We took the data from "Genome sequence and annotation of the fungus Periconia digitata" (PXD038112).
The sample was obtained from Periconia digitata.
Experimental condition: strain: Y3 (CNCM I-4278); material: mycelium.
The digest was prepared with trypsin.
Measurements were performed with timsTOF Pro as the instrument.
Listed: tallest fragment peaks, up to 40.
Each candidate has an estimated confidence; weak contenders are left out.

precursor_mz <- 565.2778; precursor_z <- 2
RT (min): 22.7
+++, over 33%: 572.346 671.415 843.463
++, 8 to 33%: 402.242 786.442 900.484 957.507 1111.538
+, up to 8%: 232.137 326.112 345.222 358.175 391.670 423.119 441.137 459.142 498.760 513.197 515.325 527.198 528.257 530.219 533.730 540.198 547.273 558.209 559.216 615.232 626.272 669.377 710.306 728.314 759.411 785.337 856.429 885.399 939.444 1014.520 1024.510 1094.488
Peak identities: y2 +GR 232.137, y3 +L 345.222, y4 +G 402.242, y5 +L 515.325, y6 +G 572.346, y7 +V 671.415, y8 +D 786.442, y9 +G 843.463, y10 +G 900.484, y11 +G 957.507, y12 +G 1014.520, b6 459.142, b7 +V 558.209, b8 +G 615.232, b9 +L 728.314, b10 +G 785.337, y12-H2O(2+) 498.760, b5-H2O 326.112, b6-H2O 441.137, b7-H2O 540.198, b9-H2O 710.306, a7 530.219
Match: DGGGGDVGLGLGR
Probability correct: 99%
Chemical formula: C45H76N16O18
Monoisotopic mass: 1128.5523 Da
Share of listed intensity explained: 84%
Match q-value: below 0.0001
Protein match: PNPLA domain-containing protein (PDIGIT_LOCUS8980, A0A9W4UJ08)
Protein positions: 898-910